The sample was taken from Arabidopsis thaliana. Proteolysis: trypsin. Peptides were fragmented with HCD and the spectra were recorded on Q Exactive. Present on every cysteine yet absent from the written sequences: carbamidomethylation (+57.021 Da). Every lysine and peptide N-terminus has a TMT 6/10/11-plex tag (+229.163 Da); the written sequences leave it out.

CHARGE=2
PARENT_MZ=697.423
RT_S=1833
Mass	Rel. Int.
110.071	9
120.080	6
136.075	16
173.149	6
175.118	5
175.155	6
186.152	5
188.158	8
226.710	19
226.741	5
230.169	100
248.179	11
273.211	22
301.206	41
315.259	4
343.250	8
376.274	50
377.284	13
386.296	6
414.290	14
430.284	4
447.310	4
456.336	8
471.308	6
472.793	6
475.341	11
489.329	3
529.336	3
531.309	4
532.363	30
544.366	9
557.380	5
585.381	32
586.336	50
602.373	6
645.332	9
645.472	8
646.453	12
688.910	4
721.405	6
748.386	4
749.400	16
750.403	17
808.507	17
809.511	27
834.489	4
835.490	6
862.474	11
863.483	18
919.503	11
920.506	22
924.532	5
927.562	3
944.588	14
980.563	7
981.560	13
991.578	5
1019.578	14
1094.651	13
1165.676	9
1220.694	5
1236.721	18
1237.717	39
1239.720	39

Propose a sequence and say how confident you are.
ALGDYLGVK, 99%

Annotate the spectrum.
{"376.274": "y1 +K", "475.341": "y2 +V", "532.363": "y3 +G", "808.507": "y5 +YL", "980.563": "y7 +GD", "301.206": "b1 +A", "414.290": "b2 +L", "471.308": "b3 +G", "586.336": "b4 +D", "749.400": "b5 +Y", "862.474": "b6 +L", "919.503": "b7 +G", "273.211": "a1", "386.296": "a2", "721.405": "a5", "834.489": "a6", "688.910": "precursor-17^2", "136.075": "immonium Y", "230.169": "tag ion", "377.284": "y1 M+1"}

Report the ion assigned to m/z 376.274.
The peak at m/z 376.274 is the ion y1, which here means the last residue (K), charge 1+.

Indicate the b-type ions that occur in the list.
b1, b2, b3, b4, b5, b6 and b7.

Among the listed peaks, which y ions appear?
y1, y2, y3, y5 and y7.

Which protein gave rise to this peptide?
Eukaryotic initiation factor 4A-1 (EIF4A1, P41376), residues 129 to 137 (other genes whose proteins hold it: 4).